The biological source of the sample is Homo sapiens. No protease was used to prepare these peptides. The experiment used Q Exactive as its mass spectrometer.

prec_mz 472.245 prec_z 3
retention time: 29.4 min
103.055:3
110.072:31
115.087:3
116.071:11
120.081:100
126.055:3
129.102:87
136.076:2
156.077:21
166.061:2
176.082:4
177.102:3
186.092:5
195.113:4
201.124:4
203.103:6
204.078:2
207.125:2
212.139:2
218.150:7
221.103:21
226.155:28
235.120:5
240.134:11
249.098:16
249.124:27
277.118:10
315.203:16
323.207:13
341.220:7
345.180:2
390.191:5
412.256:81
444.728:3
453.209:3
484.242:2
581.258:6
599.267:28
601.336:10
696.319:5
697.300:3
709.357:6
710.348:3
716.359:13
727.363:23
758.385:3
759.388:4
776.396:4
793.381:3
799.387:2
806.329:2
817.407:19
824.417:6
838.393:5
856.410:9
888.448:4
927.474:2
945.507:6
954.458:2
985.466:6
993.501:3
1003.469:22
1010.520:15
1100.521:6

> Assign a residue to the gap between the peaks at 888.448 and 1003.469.
The interval measures 115.021 and matches aspartate (D), residue mass 115.027.

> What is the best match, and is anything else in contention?
1. FEKPKEEDPPKA (confidence 99%)

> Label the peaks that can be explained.
218.150: y2 | 315.203: y3 | 412.256: y4 | 1010.520: y9 | 277.118: b2 | 888.448: b7 | 444.728: b7(2+) | 1003.469: b8 | 1100.521: b9 | 201.124: y2-NH3 | 993.501: y9-NH3 | 985.466: b8-H2O | 249.124: a2 | 323.207: internal-PPK | 484.242: internal-PKEE | 599.267: internal-PKEED | 696.319: internal-PKEEDP | 120.081: immonium F

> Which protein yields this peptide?
Enamelin (ENAM, Q9NRM1), residues 224 to 235.

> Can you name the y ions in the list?
y2, y3, y4 and y9.

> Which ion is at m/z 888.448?
m/z 888.448 is due to b7, that is, the first 7 residues (FEKPKEE), charge 1+.